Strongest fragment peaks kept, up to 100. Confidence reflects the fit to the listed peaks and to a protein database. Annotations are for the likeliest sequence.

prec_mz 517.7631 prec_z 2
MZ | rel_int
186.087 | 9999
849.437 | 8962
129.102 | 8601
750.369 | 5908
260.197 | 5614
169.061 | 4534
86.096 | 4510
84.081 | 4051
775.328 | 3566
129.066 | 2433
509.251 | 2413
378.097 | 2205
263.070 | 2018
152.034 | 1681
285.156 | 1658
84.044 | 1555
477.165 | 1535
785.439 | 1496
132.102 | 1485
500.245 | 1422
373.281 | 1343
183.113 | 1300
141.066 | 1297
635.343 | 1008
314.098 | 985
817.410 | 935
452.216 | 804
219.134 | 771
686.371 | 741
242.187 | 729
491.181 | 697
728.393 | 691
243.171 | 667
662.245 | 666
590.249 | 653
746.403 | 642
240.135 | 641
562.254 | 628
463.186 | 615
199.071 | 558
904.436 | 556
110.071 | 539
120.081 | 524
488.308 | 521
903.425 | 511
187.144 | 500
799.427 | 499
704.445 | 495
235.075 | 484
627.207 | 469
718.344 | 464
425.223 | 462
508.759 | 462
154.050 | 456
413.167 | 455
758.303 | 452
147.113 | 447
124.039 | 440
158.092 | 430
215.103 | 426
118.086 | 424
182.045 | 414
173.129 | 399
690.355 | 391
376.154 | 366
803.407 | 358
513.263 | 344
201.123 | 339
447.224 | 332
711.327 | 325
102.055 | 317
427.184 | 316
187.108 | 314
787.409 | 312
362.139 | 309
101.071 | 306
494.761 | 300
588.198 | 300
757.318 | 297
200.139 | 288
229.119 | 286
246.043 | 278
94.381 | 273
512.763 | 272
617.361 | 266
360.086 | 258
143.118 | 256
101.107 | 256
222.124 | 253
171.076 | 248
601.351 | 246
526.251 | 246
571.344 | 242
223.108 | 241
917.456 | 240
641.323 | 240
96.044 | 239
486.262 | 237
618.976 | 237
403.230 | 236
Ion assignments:
- y1+ +L, 132.102
- y2+ +K, 260.197
- y3+ +I, 373.281
- y4+ +D, 488.308
- y5+ +M[Oxidation], 635.343
- y6+ +D, 750.369
- y7+ +V, 849.437
- y7++, 425.223
- b2+ +GQ, 186.087
- b3+ +V, 285.156
- b6+ +DM[Oxidation]D, 662.245
- b7+ +I, 775.328
- b8+ +K, 903.425
- b8++, 452.216
- y2-H2O+, 242.187
- y2-NH3+, 243.171
- y5-CH4SO+, 571.344
- y6-CH4SO+, 686.371
- y7-CH4SO+, 785.439
- b2-NH3+, 169.061
- b7-CH4SO+, 711.327
- b7-H2O+, 757.318
- b7-NH3+, 758.303
- a2+, 158.092
- precursor-H2O++, 508.759
- precursor-NH3++, 509.251
- internal VD-CO, 187.108
- internal DI-CO, 201.123
- internal VD, 215.103
- internal DI, 229.119
- internal DM[Oxidation]-CO, 235.075
- internal DM[Oxidation], 263.070
- internal VDM[Oxidation], 362.139
- internal M[Oxidation]DI, 376.154
- internal DM[Oxidation]D, 378.097
- internal VDM[Oxidation]D, 477.165
- internal DM[Oxidation]DI, 491.181
- imm. Q-NH3, 84.044
- imm. K-NH3, 84.081
- imm. L/I, 86.096
- imm. Q, 101.071
- imm. K, 101.107
- b8+ isotope, 904.436
Best hit: GQVDM[Oxidation]DIKL 99%
PTMs: oxidation on M5 | Chemical formula: C43H75N11O16S | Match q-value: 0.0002 | Precursor neutral mass: 1033.512 Da | Order not shown by the fragments: G1-Q2

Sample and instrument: Derived from Homo sapiens. Recorded for this sample: run type: fraction series; strain: SK-N-MC expressing HLA-A*02:01; material: cells; health: Ewing sarcoma; treatment: interferon gamma; dose: 100 IU/mL; time: 24 h; extract: HLA class I peptides (bb7.2 immunoprecipitation); fraction: 1. Enzyme: none (no digestion step). Fragmentation by HCD; spectra measured on Orbitrap Fusion.